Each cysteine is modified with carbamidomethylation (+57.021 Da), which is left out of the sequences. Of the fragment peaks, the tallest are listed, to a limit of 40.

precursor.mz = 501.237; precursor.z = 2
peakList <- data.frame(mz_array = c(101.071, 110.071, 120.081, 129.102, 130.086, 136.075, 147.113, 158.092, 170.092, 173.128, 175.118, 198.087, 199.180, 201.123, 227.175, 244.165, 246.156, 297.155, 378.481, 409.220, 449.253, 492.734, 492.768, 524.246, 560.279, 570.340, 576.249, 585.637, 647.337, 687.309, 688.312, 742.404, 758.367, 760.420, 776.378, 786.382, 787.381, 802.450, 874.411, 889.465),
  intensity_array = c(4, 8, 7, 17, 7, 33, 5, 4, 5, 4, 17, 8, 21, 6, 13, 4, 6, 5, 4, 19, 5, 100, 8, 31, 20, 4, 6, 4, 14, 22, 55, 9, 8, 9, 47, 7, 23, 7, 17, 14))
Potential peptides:
- QSVYDAYR, high, 99%
Chemical formula: C44H64N12O15
Intensity explained: 25%
Source protein: DNA-binding protein RFX5 (RFX5, P48382)
Protein positions: 111-118
Observed mass: 1000.459 Da
Annotation:
- y1, 175.118
- y3, 409.220
- y4, 524.246
- y5, 687.309
- y6, 786.382
- y1-NH3, 158.092
- b2-H2O, 198.087
- b3-H2O, 297.155
- a1, 101.071
- immonium Y, 136.075

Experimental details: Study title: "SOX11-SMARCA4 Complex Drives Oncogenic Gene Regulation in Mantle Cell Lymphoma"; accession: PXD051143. Sample species: Homo sapiens. Experimental condition: strain: JVM2; material: nuclear protein extract; genotype: BioID2-SOX11 fusion; treatment: doxycycline 0.1 ug/mL and biotin 50 uM; time: 24 h; extract: streptavidin pull-down of biotinylated proteins. The protein sample was treated with trypsin for digestion. Note that the data were acquired on Orbitrap Fusion Lumos with HCD fragmentation.